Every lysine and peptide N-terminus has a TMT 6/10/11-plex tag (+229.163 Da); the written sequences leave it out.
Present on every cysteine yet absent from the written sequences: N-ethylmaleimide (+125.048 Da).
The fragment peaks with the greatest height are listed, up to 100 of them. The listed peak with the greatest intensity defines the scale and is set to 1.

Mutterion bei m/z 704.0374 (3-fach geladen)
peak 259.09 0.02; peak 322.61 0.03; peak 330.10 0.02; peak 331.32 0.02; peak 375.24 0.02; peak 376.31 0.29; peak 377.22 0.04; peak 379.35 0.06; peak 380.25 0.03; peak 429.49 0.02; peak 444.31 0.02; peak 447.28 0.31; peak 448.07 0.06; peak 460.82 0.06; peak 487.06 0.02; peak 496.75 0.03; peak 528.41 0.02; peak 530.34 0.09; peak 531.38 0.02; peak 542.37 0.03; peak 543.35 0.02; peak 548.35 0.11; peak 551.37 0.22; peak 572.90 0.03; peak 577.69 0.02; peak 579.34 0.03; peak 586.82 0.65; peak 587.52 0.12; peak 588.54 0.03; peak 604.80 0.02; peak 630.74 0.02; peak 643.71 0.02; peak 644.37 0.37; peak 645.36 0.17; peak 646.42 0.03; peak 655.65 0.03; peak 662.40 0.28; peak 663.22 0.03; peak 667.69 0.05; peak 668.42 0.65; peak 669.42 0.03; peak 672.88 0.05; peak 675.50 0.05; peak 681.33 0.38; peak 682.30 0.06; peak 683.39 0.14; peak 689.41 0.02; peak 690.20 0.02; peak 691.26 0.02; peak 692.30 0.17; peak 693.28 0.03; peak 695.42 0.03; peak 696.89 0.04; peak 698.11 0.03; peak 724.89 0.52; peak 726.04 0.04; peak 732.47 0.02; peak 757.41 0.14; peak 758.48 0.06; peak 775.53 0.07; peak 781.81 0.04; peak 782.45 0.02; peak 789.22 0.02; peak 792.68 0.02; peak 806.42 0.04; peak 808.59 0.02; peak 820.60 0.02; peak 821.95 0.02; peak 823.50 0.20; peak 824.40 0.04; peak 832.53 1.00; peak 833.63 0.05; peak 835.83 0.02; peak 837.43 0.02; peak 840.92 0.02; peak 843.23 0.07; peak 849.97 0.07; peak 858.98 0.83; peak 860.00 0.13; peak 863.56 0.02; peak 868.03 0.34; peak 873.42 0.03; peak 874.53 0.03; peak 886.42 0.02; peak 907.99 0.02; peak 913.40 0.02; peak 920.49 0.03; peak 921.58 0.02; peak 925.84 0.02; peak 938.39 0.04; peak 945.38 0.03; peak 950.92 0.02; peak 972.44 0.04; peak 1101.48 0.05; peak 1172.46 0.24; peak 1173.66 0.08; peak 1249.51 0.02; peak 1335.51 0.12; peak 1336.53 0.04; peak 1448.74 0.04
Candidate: TACNVEEAYINTAK (99%)
Elemental formula: C86[13C]8H150N20[15N]2O30S; Mass error: +4.1 ppm; Explained intensity: 68%; Species: Mus musculus; Precursor neutral mass: 2109.090 Da; Residues whose order the peaks leave open: A2-E6
Labelled peaks:
ion	m/z
b12++	832.53
b13-H2O++	858.98
b8++	586.82
b9++	668.42
b10++	724.89
y4-H2O	644.37
b13++	868.03
y2	447.28
y1	376.31
y4	662.40
b8	1172.46
b7++	551.37
b12-H2O++	823.50
y5-H2O	757.41
b9	1335.51
y3	548.35
y3-H2O	530.34
y5	775.53
b7	1101.48
b9 13C	1336.53
b10	1448.74
y1 13C	377.22
b6	972.44
y4 13C	663.22
y6-H2O	920.49
b1	331.32
y3-H2O 13C	531.38

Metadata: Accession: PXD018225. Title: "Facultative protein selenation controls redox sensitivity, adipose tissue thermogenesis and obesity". The sample was prepared from Mus musculus. The proteins were cleaved with trypsin. Which instrument and fragmentation? LTQ Orbitrap Velos and CID. Fragment tolerance: 0.5 m/z.